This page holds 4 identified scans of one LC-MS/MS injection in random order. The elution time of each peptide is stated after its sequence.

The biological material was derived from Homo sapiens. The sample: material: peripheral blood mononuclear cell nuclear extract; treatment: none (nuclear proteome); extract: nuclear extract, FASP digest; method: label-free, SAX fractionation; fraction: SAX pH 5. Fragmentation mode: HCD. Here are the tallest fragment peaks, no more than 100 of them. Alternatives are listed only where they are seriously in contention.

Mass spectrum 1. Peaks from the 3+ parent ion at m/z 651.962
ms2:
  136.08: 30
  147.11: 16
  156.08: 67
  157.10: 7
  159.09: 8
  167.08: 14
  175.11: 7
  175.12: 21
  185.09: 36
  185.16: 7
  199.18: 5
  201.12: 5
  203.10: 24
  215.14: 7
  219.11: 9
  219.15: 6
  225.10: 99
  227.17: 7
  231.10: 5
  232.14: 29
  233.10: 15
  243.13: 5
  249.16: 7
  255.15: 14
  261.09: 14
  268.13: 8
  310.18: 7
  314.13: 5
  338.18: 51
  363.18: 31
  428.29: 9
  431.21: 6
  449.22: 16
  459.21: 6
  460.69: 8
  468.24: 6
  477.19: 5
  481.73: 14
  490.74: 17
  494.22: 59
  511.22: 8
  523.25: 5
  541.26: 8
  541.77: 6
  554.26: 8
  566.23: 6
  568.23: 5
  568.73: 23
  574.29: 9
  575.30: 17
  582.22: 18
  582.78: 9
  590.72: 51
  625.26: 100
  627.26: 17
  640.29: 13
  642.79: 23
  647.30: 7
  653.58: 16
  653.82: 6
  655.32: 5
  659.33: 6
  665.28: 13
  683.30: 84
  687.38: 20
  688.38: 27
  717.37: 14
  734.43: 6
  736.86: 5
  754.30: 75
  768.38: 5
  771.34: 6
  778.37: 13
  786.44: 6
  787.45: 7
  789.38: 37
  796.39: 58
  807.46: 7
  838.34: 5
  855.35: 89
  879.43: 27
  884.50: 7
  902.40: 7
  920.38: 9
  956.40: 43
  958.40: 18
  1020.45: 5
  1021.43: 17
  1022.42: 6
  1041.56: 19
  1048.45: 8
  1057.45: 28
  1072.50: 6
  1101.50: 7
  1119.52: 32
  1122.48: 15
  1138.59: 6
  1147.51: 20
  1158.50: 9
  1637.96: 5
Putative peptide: SHISEELTTTTEMMMGR
Conf.: firm, 99%
What each peak is:
175.12	y(1)
232.14	y(2)
363.18	y(3)
494.22	y(4)
625.26	y(5)
754.30	y(6)
855.35	y(7)
956.40	y(8)
1057.45	y(9)
1158.50	y(10)
225.10	b(2)
338.18	b(3)
683.30	b(6)
796.39	b(7)
449.22	b(8)++
477.19	y(4)-NH3
665.28	b(6)-H2O
778.37	b(7)-H2O
879.43	b(8)-H2O
490.74	b(9)-H2O++
541.26	b(10)-H2O++
175.11	int TT-CO
185.09	int TT-H2O
201.12	int IS
203.10	int TT
215.14	int LT
231.10	int TE
233.10	int EM-CO
243.13	int EL
261.09	int EM
459.21	int ISEE
RT (min): 161.6

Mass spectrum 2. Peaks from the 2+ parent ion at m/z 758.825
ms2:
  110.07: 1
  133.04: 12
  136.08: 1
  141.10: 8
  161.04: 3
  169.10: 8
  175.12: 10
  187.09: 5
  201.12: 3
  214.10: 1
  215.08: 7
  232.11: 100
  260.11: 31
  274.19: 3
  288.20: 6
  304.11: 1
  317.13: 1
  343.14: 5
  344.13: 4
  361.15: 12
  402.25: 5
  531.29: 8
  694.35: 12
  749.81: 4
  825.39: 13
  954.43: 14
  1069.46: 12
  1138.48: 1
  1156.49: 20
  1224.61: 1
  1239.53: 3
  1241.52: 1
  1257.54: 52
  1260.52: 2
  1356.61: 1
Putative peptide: C(cam)VTSDEMYEQVR
Conf.: firm, 99%
What each peak is:
175.12	y(1)
274.19	y(2)
402.25	y(3)
531.29	y(4)
694.35	y(5)
825.39	y(6)
954.43	y(7)
1069.46	y(8)
1156.49	y(9)
1257.54	y(10)
1356.61	y(11)
260.11	b(2)
361.15	b(3)
1138.48	y(9)-H2O
1239.53	y(10)-H2O
343.14	b(3)-H2O
133.04	a(1)
232.11	a(2)
201.12	int VT
304.11	int TSD
136.08	immonium Y
RT (min): 61.6

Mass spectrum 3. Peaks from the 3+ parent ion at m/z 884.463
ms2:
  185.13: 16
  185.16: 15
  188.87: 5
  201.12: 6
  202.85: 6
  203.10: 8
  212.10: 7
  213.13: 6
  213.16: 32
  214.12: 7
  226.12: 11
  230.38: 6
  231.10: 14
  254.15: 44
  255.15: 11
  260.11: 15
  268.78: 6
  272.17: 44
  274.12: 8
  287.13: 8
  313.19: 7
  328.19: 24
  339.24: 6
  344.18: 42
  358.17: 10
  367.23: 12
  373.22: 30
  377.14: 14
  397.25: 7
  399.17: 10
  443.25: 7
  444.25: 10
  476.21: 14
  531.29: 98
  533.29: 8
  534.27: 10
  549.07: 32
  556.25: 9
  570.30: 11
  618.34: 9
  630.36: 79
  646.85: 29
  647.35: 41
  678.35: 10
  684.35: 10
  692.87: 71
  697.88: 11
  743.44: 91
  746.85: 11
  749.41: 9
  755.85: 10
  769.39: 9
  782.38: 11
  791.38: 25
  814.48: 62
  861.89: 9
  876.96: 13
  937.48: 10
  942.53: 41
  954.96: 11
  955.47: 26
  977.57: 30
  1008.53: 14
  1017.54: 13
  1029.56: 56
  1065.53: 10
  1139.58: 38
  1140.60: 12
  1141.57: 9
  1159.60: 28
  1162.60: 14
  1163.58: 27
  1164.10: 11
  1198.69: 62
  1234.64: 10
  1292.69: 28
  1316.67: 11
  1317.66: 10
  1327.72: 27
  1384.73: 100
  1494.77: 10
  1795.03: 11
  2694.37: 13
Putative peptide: VLDPPWDKELAAGTESQALVSATPR
Conf.: firm, 99%
What each peak is:
272.17	y(2)
373.22	y(3)
444.25	y(4)
531.29	y(5)
630.36	y(6)
743.44	y(7)
814.48	y(8)
942.53	y(9)
1029.56	y(10)
1316.67	y(13)
1065.53	y(20)++
1162.60	y(22)++
213.16	b(2)
328.19	b(3)
954.96	b(18)++
255.15	y(2)-NH3
214.12	y(4)-NH3++
1140.60	y(11)-H2O
1141.57	y(11)-NH3
1317.66	b(12)-H2O
185.16	a(2)
287.13	int SQA
313.19	int QAL
399.17	int PWD
769.39	int PWDKEL
RT (min): 186.7

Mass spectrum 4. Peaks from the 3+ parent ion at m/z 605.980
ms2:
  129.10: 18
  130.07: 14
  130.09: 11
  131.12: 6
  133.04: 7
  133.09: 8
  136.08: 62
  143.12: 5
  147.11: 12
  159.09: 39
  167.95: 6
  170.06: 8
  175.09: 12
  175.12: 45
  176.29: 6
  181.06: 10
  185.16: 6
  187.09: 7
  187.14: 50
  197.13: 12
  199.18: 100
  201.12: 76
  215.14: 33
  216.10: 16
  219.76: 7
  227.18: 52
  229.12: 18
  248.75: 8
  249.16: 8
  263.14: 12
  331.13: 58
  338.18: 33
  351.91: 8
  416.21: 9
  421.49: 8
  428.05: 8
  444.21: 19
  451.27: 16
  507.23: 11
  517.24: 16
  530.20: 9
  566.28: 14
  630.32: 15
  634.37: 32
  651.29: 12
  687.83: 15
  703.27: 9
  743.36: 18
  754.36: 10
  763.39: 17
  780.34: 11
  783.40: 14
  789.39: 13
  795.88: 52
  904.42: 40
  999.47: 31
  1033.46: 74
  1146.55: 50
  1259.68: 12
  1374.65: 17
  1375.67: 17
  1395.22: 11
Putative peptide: ILSQDLLEDNSHLYR
Conf.: firm, 99%
What each peak is:
175.12	y(1)
338.18	y(2)
451.27	y(3)
789.39	y(6)
904.42	y(7)
1033.46	y(8)
517.24	y(8)++
1146.55	y(9)
630.32	y(10)++
1374.65	y(11)
687.83	y(11)++
227.18	b(2)
444.21	y(7)-NH3++
743.36	y(12)-NH3++
199.18	a(2)
201.12	int LS
216.10	int SQ
229.12	int DL
331.13	int SQD
136.08	immonium Y
RT (min): 129.9